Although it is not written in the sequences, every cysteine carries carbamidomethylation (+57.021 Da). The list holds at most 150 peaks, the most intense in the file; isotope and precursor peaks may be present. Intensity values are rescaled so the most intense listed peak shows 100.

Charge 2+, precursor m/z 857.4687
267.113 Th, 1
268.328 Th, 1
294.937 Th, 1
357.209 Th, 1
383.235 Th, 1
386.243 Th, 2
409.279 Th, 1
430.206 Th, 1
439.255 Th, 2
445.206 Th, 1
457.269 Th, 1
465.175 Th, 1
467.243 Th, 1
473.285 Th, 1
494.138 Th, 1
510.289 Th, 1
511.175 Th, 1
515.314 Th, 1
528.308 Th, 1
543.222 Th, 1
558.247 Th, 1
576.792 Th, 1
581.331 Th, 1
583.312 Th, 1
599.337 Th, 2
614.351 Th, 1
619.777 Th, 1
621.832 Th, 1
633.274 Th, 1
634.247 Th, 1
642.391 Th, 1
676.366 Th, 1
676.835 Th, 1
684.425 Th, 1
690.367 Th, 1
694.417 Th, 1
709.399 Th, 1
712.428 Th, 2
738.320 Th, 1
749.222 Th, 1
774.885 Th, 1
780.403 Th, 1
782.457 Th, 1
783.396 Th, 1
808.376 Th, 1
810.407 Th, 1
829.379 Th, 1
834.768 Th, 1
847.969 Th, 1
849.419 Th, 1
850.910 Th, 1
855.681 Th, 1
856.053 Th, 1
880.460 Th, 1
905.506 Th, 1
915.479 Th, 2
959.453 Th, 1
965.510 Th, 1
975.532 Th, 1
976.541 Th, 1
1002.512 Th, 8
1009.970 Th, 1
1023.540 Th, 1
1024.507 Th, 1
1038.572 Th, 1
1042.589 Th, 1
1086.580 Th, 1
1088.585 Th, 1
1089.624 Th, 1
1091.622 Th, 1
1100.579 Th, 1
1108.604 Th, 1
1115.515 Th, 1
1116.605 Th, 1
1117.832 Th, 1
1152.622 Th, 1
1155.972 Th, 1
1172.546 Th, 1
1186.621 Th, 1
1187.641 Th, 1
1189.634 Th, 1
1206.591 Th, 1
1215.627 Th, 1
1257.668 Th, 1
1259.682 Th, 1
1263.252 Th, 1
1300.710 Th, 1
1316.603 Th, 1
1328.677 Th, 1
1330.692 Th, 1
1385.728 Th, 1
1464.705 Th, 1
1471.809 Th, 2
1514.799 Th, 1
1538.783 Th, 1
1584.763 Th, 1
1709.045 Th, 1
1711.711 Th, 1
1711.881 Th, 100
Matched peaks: 386.24 is y4, 614.35 is y6 +VE, 915.48 is y9 +DSV, 1002.51 is y10 +S, 1186.62 is y12 +AI, 1257.67 is y13 +A, 1471.81 is y14 +K[hydroxyisobutyryl], 457.27 is b3 +ELK[hydroxyisobutyryl], 528.31 is b4 +A, 599.34 is b5 +A, 712.43 is b6 +I, 1100.58 is b10, 1328.68 is b12 +VE, 782.46 is y8-H2O, 439.26 is b3-H2O, 510.29 is b4-H2O, 581.33 is b5-H2O, 694.42 is b6-H2O, 1300.71 is a12
Possible identities:
  ELK[hydroxyisobutyryl]AAISDSVVEPAAK [tentative, 40%]
Measured neutral mass: 1712.923 Da

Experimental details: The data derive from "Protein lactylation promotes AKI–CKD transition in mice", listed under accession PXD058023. Taxon: Mus musculus. Experimental condition: material: kidney. The protease here was trypsin. The instrument was timsTOF Pro. Processing: isotope clusters collapsed and converted to charge 1; other peaks left as measured.